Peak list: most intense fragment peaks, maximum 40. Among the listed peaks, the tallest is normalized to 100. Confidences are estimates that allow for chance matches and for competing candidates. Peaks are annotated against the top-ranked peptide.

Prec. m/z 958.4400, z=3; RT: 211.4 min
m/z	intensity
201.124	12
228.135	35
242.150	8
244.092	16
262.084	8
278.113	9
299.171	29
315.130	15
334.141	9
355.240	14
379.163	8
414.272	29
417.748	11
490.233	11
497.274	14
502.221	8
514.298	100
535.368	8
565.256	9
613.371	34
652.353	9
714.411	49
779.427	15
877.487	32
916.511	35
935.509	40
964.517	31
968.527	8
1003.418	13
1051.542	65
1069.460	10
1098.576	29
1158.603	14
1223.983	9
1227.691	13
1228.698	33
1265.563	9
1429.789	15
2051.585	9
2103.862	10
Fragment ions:
y4 514.298
y5 613.371
y6 714.411
y7 877.487
y8 964.517
y9 1051.542
b2 278.113
b9 1069.460
y4-NH3 497.274
a3 379.163
internal SL 201.124
internal NE 244.092
Leading candidate: YNEEN(deam)YGVVSTYDSSLSSYTVPLER
Match confidence: 70%
Other contenders: YN(deam)EENYGVVSTYDSSLSSYTVPLER 10%; YNEENYGVVSTYDSSLSSYTVPLER picked at isotope +1 5%
Organism: Homo sapiens | Measured neutral mass: 2872.298 Da

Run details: The biological material was derived from Homo sapiens. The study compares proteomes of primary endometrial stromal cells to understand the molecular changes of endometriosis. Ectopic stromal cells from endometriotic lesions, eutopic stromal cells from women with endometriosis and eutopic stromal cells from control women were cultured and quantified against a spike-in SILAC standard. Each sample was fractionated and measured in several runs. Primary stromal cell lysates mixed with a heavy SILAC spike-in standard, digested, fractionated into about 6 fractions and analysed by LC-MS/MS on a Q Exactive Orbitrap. Enzymatic digestion was performed using trypsin. Method used for fragmentation: HCD.